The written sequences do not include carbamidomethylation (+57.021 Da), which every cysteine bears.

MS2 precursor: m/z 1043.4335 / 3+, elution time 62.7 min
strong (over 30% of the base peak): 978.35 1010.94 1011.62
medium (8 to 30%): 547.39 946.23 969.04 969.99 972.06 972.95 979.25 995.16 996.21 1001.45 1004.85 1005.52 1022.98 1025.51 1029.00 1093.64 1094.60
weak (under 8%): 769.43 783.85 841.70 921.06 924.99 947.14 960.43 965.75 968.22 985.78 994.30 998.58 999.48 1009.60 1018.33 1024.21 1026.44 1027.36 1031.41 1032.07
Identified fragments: 769.43 -> y7, 1093.64 -> y10, 547.39 -> y10++, 783.85 -> y15++, 841.70 -> y16++, 995.16 -> y19-H2O++ or b27+++, 1010.94 -> precursor-H3PO4+++, 1094.60 -> y10 isotope
Proposed peptides:
1. T(ph)PEEHGLYDGS(ph)TDEESGAPVQAAETLHK, probability 0.20
2. T(ph)PEEHGLYDGSTDEES(ph)GAPVQAAETLHK, probability 0.10
3. TPEEHGLYDGS(ph)TDEES(ph)GAPVQAAETLHK, probability 0.10
4. T(ph)PEEHGLYDGST(ph)DEESGAPVQAAETLHK, probability 0.05
Positional isomers that this scan does not fully resolve.

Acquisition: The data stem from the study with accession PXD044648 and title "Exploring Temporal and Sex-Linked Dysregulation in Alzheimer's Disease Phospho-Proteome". The biological source of the sample is Mus musculus. Conditions of this sample: material: hippocampus; time: 9 months of age; extract: TiO2-enriched phosphopeptides. Digest: trypsin. Spectra from LTQ Orbitrap Elite, fragmentation method CID. Fragments were measured at unit resolution, so match them within 0.5 m/z.